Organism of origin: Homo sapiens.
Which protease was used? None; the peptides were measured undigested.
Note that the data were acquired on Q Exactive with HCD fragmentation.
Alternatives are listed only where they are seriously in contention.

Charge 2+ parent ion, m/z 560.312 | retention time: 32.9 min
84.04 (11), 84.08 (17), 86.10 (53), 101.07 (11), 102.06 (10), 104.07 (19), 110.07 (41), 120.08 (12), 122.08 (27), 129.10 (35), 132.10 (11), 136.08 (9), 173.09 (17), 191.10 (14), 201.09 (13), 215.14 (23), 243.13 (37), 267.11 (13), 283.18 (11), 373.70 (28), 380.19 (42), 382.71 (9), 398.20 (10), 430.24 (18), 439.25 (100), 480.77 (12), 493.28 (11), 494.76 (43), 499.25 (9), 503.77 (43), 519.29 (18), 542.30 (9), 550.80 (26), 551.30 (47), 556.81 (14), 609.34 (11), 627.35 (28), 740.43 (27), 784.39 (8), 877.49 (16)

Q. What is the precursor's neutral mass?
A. 1118.609 Da, obtained as 2 × (m/z − 1.00728).

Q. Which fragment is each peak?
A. 439.25 (y7++); 86.10 (L/I immonium); 503.77 (y8++); 494.76 (b8++); 380.19 (b3); 110.07 (H immonium); 243.13 (b2); 627.35 (y5); 740.43 (y6); 215.14 (a2); 430.24 (b7++); 84.08 (K-NH3 immonium); 877.49 (y7); 267.11 (internal EH); 132.10 (y1); 84.04 (E-H2O immonium); 493.28 (b4); 398.20 (y3); 102.06 (E immonium); 499.25 (y4)

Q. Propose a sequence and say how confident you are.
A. LEHIKTHEL
Confidence: almost certain

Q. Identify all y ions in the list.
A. y1, y3, y4, y5, y6, y7 and y8.

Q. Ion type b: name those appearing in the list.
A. b2, b3, b4, b7 and b8.